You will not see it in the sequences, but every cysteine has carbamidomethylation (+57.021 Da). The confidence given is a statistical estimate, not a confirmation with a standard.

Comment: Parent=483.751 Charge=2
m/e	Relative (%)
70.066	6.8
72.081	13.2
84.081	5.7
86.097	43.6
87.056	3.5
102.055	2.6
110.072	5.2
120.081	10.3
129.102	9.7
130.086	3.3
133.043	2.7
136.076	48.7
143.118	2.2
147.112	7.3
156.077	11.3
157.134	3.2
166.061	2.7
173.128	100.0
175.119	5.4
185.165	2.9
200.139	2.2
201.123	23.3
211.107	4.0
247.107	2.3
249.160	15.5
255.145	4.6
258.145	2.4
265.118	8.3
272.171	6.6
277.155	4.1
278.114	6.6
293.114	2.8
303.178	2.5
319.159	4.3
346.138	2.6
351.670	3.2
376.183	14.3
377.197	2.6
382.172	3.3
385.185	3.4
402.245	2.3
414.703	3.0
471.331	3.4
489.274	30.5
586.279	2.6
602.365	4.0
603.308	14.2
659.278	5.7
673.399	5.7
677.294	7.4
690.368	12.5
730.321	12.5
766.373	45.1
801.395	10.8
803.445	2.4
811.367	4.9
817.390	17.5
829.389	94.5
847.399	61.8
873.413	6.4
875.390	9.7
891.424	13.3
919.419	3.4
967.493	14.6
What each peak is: y1 +K = 147.112, y3 +GS(fo) = 319.159, y4 +G = 376.183, y6 +NL = 603.308, y7 +Y = 766.373, b2 +SL = 201.123, y1-H2O = 129.102, y1-NH3 = 130.086, y6-NH3 = 586.279, a2 = 173.128, LY-CO internal = 249.160, LY internal = 277.155, YN internal = 278.114, imm K-NH3 = 84.081, imm L/I = 86.097, imm N = 87.056, imm Y = 136.076
Potential peptides:
#1 SLYNLGGS(fo)K, fairly high
PTMs: formylation on S8
Elemental formula: C42H67N11O15
Theoretical neutral mass: 965.4818 Da
Bonds covered: 5 of 8
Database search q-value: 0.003
Protein: Keratin, type II cytoskeletal 5 (KRT5, P13647)
Location: 64-72
Organism: Homo sapiens
Precursor neutral mass: 965.487 Da
Order not shown by the fragments: S1-L2, N4-L5, G7-S8

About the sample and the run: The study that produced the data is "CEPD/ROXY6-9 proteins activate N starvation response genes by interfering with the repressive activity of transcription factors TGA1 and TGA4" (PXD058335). Species sampled: Arabidopsis thaliana. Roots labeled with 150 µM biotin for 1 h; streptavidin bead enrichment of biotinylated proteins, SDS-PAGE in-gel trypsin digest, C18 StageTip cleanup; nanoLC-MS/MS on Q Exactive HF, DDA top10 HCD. Sample conditions: strain: Col-0; material: root; treatment: biotin 150 µM, 1 h; extract: streptavidin pull-down of biotinylated proteins. For digestion, trypsin was used. Source instrument: Q Exactive HF. Charge deconvolution was applied to those fragments whose charge was readable.